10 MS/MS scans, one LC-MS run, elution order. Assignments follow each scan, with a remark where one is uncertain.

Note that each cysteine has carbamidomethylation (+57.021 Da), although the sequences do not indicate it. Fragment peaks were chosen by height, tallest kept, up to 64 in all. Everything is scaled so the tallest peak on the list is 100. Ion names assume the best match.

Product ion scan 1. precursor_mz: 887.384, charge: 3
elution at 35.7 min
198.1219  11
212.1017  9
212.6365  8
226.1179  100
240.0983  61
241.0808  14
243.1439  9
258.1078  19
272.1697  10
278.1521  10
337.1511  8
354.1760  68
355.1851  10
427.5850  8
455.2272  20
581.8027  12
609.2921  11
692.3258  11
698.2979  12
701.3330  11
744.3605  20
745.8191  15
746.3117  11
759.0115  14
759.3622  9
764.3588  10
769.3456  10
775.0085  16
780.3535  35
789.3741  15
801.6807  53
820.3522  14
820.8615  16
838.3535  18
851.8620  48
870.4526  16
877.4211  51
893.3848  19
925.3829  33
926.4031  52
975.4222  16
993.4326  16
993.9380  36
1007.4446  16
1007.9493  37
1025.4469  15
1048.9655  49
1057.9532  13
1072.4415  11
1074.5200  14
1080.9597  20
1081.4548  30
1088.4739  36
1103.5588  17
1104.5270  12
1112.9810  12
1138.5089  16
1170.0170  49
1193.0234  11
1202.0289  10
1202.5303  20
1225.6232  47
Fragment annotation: 354.18 internal QPQ, 240.10 b2-H2O, 801.68 y21(3+), 1170.02 y21-CH4SO(2+), 851.86 y15(2+), 993.94 y18-CH4SO(2+) iso1, 925.38 y16(2+), 1081.45 y19-NH3(2+) iso1, 1080.96 y19-NH3(2+), 455.23 internal PQQT, 1202.53 y21(2+) iso1, 893.38 y7, 258.11 b2, 993.43 y18-CH4SO(2+), 1138.51 y10, 1025.45 y18(2+), 745.82 y13(2+), 241.08 b2-NH3, 1193.02 y21-H2O(2+), 701.33 internal PQQTVM(+15.99), 609.29 y5, 692.33 y6-CH4SO, 1202.03 y21(2+), 278.15 y2, 337.15 b3-H2O
Hits:
#1 EQPQQTVM(+15.99)PDHSQSASHM(+15.99)ETTMK 0.85
Matched intensity: 45%
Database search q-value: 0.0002

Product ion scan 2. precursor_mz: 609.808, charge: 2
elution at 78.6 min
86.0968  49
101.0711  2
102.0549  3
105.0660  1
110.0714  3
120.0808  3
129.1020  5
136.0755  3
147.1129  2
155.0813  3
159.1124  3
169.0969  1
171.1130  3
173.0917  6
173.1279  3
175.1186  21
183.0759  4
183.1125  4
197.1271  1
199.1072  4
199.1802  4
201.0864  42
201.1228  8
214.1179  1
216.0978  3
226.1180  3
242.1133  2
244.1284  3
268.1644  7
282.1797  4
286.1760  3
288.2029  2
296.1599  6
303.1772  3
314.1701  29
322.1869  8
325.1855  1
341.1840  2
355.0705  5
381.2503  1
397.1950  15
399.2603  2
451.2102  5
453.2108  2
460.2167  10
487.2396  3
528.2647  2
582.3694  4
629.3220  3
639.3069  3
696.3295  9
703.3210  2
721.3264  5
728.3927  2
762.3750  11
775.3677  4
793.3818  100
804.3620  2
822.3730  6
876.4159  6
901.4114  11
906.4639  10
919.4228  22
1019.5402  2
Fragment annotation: none
Hits: unassigned

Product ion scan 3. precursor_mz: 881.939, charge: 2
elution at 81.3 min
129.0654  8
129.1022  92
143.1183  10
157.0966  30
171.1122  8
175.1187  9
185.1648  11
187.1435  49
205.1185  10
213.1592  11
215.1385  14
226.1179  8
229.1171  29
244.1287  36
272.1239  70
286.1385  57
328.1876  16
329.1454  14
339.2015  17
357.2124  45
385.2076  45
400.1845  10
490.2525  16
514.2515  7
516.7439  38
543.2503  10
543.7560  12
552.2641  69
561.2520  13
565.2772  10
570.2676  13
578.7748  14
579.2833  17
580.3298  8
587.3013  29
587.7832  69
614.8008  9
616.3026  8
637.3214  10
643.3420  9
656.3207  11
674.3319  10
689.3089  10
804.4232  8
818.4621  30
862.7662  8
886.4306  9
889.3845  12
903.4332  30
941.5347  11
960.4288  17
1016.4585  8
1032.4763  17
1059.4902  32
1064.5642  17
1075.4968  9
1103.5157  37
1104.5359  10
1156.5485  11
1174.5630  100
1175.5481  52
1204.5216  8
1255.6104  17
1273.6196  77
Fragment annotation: none
Hits: no confident match

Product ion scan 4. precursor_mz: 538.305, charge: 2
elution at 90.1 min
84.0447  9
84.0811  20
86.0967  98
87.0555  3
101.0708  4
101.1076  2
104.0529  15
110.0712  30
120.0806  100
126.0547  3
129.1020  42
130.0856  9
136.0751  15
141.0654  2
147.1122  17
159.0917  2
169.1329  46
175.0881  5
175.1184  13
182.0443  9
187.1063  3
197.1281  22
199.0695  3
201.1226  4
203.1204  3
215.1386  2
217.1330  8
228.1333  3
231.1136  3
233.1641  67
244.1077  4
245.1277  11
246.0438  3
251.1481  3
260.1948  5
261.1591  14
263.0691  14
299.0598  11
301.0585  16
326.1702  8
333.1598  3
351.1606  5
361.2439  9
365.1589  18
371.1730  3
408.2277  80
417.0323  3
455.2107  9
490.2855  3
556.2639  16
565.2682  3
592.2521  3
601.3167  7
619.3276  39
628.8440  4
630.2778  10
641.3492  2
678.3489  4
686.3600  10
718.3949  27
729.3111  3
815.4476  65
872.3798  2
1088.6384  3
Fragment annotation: none
Hits: no confident match

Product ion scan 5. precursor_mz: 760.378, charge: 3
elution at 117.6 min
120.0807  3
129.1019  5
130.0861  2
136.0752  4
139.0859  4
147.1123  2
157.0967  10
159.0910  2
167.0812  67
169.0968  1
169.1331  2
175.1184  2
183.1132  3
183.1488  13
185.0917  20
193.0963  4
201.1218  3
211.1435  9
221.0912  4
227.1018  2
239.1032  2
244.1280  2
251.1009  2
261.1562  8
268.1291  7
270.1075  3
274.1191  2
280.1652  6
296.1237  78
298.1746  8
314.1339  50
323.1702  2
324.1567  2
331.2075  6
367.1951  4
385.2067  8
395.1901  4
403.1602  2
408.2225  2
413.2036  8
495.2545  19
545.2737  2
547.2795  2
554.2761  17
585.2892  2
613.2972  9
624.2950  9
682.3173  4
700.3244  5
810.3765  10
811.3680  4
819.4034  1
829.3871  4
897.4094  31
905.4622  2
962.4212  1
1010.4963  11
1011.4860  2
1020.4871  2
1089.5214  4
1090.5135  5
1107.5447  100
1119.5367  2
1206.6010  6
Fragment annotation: none
Hits: not identified

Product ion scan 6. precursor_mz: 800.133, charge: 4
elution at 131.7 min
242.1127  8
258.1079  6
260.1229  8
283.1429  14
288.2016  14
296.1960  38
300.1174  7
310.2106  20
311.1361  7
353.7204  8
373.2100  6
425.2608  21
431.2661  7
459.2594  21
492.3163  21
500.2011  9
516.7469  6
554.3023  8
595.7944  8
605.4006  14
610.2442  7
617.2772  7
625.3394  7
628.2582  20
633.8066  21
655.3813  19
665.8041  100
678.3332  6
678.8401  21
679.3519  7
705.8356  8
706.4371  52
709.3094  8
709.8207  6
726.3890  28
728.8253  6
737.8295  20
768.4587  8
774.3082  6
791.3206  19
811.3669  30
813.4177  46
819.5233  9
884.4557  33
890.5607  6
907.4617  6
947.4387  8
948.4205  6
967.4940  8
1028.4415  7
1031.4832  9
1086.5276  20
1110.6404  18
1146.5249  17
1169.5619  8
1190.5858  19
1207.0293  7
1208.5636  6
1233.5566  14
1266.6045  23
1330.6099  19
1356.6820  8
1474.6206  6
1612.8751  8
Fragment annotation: 665.80 y12(2+), 813.42 y7, 296.20 internal PVV, 884.46 y8, 811.37 y15(2+), 726.39 y6, 1266.60 y12-CH4SO, 425.26 y3, 459.26 internal PVVY, 633.81 y12-CH4SO(2+), 310.21 b3-H2O, 737.83 y14(2+), 628.26 internal PDGTEQ, 1330.61 y12, 1146.52 y10, 1233.56 y11, 288.20 y2, 283.14 internal YF-CO, 605.40 b6-H2O, 1031.48 y9, 260.12 internal AST, 242.11 internal GSP, 554.30 y4, 967.49 y9-CH4SO, 705.84 y14-CH4SO(2+), 768.46 b7-H2O, 300.12 internal PSD, 311.14 internal YF, 617.28 y11(2+), 625.34 y5, 948.42 y17-NH3(2+), 728.83 y14-H2O(2+), 258.11 internal EQ
Hits:
#1 LTIPVVYPDGTEQYFGSPSDM(+15.99)ASTAEHIR 0.99
Matched intensity: 64%
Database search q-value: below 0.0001

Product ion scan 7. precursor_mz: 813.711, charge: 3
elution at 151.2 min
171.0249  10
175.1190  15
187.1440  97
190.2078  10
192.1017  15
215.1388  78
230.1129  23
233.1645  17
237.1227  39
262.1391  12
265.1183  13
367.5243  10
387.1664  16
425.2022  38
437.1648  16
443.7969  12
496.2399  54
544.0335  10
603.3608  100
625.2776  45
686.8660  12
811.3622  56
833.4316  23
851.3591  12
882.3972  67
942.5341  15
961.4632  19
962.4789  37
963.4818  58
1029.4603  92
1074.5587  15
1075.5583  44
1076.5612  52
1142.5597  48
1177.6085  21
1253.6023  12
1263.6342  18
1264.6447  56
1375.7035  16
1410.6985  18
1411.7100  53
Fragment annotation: 1029.46 y8, 882.40 y7, 811.36 y6, 496.24 y4, 1142.56 y9, 625.28 y5, 237.12 a2, 425.20 y3, 387.17 internal AWE, 437.16 b4, 265.12 b2, 851.36 b8-H2O, 262.14 y2
Hits:
#1 YTGDTISMAQTQLFAWEAYDK 0.99
Matched intensity: 37%
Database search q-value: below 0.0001

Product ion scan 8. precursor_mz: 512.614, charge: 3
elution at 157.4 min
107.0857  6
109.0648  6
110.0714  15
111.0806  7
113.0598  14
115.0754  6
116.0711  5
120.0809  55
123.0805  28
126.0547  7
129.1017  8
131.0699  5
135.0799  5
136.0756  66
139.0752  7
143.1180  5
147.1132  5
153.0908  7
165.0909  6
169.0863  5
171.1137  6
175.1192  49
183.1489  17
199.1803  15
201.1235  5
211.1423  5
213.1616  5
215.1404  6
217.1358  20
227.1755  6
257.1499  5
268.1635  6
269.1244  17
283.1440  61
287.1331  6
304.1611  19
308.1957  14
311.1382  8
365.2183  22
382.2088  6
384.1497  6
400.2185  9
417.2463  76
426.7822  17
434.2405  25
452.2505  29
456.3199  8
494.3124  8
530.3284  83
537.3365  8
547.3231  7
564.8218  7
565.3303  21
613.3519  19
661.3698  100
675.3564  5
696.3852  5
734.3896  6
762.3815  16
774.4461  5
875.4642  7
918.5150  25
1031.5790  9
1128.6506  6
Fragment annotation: 661.37 y5, 530.33 y4, 417.25 y3, 136.08 Y immonium, 283.14 a2, 120.08 F immonium, 175.12 y1, 452.25 internal PPLGS, 918.52 y8, 365.22 internal PPLG, 565.33 internal PPLGSI, 304.16 y2, 613.35 y11(2+), 183.15 internal PL-CO, 762.38 b7, 199.18 internal IL-CO, 308.20 internal PPL, 400.22 y3-NH3, 1031.58 y9, 311.14 b2, 564.82 y10(2+), 875.46 b8, 287.13 y2-NH3, 1128.65 y10, 734.39 a7, 227.18 internal IL, 268.16 internal PLG, 171.11 internal LG, 143.12 internal LG-CO, 774.45 y6, 675.36 b6, 211.14 internal PL, 201.12 internal SI
Hits:
#1 YFPPLGSIMILER 0.99
Matched intensity: 73%
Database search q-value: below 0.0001

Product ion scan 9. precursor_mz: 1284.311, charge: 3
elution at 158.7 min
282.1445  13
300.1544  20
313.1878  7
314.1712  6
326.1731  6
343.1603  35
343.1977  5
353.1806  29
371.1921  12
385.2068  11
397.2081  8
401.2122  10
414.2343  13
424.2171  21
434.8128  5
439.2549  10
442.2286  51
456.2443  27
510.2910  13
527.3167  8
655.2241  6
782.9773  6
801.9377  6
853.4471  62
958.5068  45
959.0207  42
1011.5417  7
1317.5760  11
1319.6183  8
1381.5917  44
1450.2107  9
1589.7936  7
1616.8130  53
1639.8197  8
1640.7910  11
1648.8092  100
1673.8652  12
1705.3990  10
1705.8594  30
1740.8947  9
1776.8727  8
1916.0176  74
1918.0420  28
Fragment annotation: 1648.81 y29(2+), 1916.02 y16, 853.45 y14(2+), 1616.81 y29-CH4SO(2+), 442.23 b5, 958.51 y16(2+), 1705.86 y14, 353.18 b4-H2O, 424.22 b5-H2O, 300.15 b3, 414.23 a5, 282.14 b3-H2O, 371.19 b4, 401.21 y3, 1740.89 y31(2+), 1639.82 y29-H2O(2+), 313.19 internal AVAA, 326.17 internal DPL, 343.20 a4
Hits:
#1 EAVAALPSDVTTQSVM(+15.99)GFDPLPPLDTIYSYVRPER 0.60

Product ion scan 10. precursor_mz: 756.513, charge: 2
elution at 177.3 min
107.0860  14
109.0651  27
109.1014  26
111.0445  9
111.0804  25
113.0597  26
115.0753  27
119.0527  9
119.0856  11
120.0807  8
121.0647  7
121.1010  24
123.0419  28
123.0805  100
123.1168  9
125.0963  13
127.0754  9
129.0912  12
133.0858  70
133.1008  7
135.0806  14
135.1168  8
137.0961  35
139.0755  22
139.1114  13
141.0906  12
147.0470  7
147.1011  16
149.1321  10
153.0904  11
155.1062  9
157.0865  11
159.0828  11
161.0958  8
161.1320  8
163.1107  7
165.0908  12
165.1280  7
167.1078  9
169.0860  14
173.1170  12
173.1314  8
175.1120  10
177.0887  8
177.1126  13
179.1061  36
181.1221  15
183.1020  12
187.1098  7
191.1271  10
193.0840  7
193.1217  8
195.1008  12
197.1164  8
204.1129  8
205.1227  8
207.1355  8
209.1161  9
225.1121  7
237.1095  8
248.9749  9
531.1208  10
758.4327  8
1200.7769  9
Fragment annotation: none
Hits: unidentified

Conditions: Species sampled: Mus musculus. Sample details: strain: Pkd1 flox/flox; Pax8rtTA; TetOCre; material: primary kidney cell culture; extract: anti-Anks3 immunoprecipitate, 75 kDa gel band. The proteins underwent trypsin digestion. Tandem mass spectra were obtained on Q Exactive Plus.